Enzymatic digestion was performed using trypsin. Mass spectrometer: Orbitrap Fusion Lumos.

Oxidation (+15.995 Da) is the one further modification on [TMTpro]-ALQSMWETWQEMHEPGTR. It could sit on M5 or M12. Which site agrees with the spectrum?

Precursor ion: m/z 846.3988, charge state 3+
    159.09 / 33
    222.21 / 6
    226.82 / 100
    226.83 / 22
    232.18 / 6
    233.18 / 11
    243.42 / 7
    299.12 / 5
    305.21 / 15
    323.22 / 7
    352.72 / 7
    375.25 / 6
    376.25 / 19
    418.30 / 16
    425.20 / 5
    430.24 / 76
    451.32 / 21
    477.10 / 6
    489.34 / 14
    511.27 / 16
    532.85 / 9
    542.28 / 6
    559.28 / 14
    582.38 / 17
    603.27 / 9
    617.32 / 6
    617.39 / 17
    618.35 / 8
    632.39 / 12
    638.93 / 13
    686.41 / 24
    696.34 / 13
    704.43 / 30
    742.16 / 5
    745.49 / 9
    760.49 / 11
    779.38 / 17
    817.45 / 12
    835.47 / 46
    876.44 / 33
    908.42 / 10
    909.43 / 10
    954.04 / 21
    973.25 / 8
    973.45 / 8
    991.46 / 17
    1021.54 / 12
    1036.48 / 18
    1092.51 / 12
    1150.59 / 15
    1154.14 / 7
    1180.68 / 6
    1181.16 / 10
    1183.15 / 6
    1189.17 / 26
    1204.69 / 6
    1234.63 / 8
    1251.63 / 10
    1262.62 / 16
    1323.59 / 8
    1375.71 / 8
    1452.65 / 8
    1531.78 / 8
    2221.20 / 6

Assigned site M12: [TMTpro]-ALQSMWETWQEM[Oxidation]HEPGTR. The modification must be on M12, not on M5, to fit b5 at 835.47, b6 at 1021.54 and b7 at 1150.59.

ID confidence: 0.99
What each peak is: 159.09 (immonium W); 305.21 (cleaved tag); 376.25 (b1); 430.24 (y4); 489.34 (b2); 559.28 (y5); 617.39 (b3); 686.41 (b4-H2O); 696.34 (y6); 704.43 (b4); 779.38 (y7-CH4SO); 817.45 (b5-H2O); 835.47 (b5); 908.42 (y8-CH4SO); 909.43 (y8-CH4SO+i); 1021.54 (b6); 1036.48 (y9-CH4SO); 1150.59 (b7); 1251.63 (b8); 1452.65 (y12-CH4SO)